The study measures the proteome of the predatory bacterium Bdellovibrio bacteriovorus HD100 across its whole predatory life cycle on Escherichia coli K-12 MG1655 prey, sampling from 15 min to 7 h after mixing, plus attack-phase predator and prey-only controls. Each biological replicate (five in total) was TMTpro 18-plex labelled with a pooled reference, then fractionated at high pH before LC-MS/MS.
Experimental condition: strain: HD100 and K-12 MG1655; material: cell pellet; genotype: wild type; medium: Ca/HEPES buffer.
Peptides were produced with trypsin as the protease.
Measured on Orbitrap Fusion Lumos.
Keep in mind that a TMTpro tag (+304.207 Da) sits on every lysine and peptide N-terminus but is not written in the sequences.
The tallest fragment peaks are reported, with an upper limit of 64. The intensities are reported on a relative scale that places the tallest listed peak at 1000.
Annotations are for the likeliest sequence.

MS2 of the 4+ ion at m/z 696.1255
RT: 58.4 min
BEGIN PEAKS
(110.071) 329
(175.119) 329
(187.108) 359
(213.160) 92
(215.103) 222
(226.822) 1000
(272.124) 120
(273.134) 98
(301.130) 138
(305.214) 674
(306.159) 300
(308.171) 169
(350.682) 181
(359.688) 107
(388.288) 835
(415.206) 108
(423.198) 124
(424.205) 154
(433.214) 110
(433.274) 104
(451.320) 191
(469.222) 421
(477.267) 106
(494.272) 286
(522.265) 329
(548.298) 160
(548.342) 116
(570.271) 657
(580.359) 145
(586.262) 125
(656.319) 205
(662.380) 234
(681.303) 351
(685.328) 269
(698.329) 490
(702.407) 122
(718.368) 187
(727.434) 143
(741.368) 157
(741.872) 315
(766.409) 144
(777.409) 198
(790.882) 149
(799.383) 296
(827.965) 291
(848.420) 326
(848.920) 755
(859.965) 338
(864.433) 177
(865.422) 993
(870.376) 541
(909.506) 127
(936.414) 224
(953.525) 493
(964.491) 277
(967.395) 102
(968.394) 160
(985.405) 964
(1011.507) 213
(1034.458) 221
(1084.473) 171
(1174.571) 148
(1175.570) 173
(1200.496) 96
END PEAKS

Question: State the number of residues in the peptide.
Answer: It contains 16 residues.

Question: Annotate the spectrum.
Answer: 865.422 = b5 | 305.214 = cleaved tag | 953.525 = y5 | 859.965 = y9(2+) | 827.965 = y9-CH4SO(2+) | 964.491 = b6 | 451.320 = y1 | 718.368 = b4-H2O | 548.298 = b2 | 580.359 = y2 | 727.434 = y3 | 909.506 = y10(2+) | 477.267 = y5(2+) | 433.274 = b1

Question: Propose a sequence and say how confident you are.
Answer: QDTSEVVGEM(+15.99)KPEFEK
Probability correct: 0.99

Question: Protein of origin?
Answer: ATP-dependent zinc metalloprotease FtsH 1 (ftsH1, Q6MLS7), residues 57 to 72.

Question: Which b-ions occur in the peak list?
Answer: b1, b2, b5 and b6.

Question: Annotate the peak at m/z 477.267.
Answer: The peak at m/z 477.267 comes from y5(2+), that is, the last 5 residues (PEFEK), charge 2+.